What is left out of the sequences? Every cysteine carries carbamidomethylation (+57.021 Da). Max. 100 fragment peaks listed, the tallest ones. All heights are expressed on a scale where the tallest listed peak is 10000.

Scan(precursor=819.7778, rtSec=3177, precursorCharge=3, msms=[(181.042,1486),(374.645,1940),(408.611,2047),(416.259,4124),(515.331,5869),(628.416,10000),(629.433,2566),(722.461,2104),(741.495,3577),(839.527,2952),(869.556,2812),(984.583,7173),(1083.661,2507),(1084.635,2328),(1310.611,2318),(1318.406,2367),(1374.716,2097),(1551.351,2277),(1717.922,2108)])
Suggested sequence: GEGTTLTLADGSSLAVDQIIVAIGR
ID confidence: strong
Modified residues: none
Chemical formula: C105H181N29O38
Calculated monoisotopic mass: 2456.3122 Da
Mass error: -0.3 ppm
Share of listed intensity explained: 58%
Bonds covered: 7 of 24
Observed mass: 2456.312 Da
Peptide ends: one end was not made by the enzyme
Residues whose order the peaks leave open: G1-A15, A22-R25
Matched peaks:
m/z 416.259: y4
m/z 515.331: y5
m/z 628.416: y6
m/z 741.495: y7
m/z 869.556: y8
m/z 984.583: y9
m/z 1083.661: y10

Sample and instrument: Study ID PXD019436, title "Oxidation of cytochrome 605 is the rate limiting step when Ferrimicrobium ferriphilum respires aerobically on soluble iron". The sample originates from Ferrimicrobium acidiphilum DSM 19497. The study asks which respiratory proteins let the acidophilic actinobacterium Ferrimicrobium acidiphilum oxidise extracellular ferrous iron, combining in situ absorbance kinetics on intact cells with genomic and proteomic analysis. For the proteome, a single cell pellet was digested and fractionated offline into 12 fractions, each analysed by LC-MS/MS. Experimental condition: strain: DSM 19497; material: cells. Digest: trypsin. Spectra were recorded on Orbitrap Fusion using HCD fragmentation.